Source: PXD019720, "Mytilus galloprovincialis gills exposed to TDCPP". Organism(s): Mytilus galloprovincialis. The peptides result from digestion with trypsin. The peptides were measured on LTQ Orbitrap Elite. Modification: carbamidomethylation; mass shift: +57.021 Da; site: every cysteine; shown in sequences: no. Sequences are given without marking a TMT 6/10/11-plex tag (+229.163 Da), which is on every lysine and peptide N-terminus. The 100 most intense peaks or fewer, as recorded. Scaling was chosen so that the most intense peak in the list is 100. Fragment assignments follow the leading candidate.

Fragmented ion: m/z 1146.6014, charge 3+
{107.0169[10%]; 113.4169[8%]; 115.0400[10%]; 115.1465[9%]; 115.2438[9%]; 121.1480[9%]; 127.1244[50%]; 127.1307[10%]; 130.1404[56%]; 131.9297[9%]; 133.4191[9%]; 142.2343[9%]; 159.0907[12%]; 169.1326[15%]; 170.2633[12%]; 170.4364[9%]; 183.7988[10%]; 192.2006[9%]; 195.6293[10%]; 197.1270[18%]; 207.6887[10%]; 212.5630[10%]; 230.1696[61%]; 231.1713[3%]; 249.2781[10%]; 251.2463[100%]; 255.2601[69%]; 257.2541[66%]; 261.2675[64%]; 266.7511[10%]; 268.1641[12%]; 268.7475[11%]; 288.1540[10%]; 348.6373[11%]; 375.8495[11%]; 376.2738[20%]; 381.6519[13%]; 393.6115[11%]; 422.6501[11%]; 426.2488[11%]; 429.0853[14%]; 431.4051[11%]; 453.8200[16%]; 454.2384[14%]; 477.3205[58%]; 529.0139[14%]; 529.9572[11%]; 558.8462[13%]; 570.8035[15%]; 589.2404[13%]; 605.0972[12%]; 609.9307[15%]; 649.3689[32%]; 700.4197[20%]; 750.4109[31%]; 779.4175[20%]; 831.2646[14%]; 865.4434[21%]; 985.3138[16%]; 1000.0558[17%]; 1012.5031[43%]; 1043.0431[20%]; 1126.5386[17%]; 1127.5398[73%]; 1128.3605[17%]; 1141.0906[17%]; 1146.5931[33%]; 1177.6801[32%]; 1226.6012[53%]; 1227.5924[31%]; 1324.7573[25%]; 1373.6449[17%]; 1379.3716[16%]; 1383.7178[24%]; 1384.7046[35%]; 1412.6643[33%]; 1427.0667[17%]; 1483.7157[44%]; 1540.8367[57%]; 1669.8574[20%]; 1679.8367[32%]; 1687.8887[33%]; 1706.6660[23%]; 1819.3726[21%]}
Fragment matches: 376.2738 (y(1)), 477.3205 (y(2)), 649.3689 (y(4)), 750.4109 (y(5)), 865.4434 (y(6)), 1012.5031 (y(7)), 1127.5398 (y(8)), 1226.6012 (y(9)), 1412.6643 (y(10)), 1483.7157 (y(11)), 1679.8367 (y(13)), 1177.6801 (b(6)), 1324.7573 (b(7)), 1540.8367 (b(9)), 1687.8887 (b(10)), 1669.8574 (b(10)-H2O), 1146.5931 (parent 3+), 268.1641 (internal APV), 454.2384 (internal PVAW), 159.0907 (W immonium), 230.1696 (cleaved tag), 127.1244 (reporter ion), 127.1307 (reporter ion), 130.1404 (reporter ion), 231.1713 (cleaved tag iso1)
Possible peptides:
1) EAIKNYFTDFAPVAWVDFDTGDTK (0.99)
Chemical formula: C152[13C]12H240N31[15N]3O46
Error: +0.7 ppm
Bonds covered: 15 of 23
Measured neutral mass: 3436.782 Da
Order not fixed by the main ion series: E1-Y6, T8-D9, P12-V13, G21-D22